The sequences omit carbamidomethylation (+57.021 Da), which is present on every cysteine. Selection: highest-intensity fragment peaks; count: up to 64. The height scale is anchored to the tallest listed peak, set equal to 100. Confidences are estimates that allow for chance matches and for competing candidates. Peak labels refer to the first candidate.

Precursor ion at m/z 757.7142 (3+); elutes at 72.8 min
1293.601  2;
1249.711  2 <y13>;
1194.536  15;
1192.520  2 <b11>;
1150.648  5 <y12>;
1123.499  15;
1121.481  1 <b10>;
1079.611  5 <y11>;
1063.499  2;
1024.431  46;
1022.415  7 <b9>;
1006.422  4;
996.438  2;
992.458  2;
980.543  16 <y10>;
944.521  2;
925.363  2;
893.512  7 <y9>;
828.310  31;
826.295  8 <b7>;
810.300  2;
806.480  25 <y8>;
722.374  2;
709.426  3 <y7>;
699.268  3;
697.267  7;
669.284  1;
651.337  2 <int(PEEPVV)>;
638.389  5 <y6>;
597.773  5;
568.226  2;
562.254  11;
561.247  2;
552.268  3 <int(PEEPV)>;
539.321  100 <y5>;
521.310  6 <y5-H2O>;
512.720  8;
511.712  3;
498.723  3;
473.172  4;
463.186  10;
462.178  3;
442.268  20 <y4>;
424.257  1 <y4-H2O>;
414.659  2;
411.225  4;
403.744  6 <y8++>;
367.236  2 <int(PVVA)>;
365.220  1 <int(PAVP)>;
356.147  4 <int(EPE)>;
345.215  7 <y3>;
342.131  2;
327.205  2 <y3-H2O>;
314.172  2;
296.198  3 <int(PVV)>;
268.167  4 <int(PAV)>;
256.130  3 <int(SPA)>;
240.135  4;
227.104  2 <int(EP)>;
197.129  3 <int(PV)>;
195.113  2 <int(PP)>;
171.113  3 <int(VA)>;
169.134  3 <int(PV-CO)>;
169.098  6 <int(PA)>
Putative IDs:
1. M(+15.99)PD(-18.01)EPEEPVVAVSSPAVPPPTK | outside chance
2. M(+15.99)PDE(-18.01)PEEPVVAVSSPAVPPPTK | outside chance
3. M(+15.99)PDEPE(-18.01)EPVVAVSSPAVPPPTK | outside chance
4. M(+15.99)PDEPEE(-18.01)PVVAVSSPAVPPPTK | outside chance
The peaks do not settle the modification site.

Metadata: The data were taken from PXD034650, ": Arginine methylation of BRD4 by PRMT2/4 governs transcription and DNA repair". The sample is from Homo sapiens. Conditions of this sample: strain: HEK293T; material: Myc-BRD4 immunoprecipitate gel band; genotype: overexpression of Myc-BRD4. Protease used: trypsin. The mass spectrometer used was Orbitrap Fusion Lumos, with HCD as the fragmentation method.